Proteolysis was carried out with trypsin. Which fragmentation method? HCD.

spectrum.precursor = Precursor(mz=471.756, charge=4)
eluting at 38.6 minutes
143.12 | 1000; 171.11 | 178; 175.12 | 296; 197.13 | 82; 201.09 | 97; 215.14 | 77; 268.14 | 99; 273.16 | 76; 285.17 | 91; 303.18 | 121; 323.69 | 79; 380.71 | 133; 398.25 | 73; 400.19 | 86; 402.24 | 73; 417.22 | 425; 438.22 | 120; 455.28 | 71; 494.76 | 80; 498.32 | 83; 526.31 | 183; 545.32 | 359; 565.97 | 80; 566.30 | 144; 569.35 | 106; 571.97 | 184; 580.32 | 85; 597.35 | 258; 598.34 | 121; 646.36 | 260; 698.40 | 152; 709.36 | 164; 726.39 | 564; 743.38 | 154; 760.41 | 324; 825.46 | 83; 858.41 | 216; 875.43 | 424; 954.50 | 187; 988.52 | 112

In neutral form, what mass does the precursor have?
The expression (m/z − 1.00728) × 4 evaluates to 1882.995 Da.

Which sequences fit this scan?
AVQRLQAEIDNTKNQR
Match probability: 99%
Next best: none

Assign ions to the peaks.
143.12  a2
171.11  b2
175.12  y1
201.09  internal-AE
273.16  y4 2+
285.17  y2-H2O
303.18  y2
323.69  y5 2+
380.71  y6 2+
398.25  internal-QRL
400.19  y3-NH3
417.22  y3
438.22  y7 2+
455.28  b4
494.76  y8 2+
526.31  internal-QRLQ
545.32  y4
571.97  y14 3+
646.36  y5
743.38  y6-NH3
760.41  y6
858.41  y7-NH3
875.43  y7
988.52  y8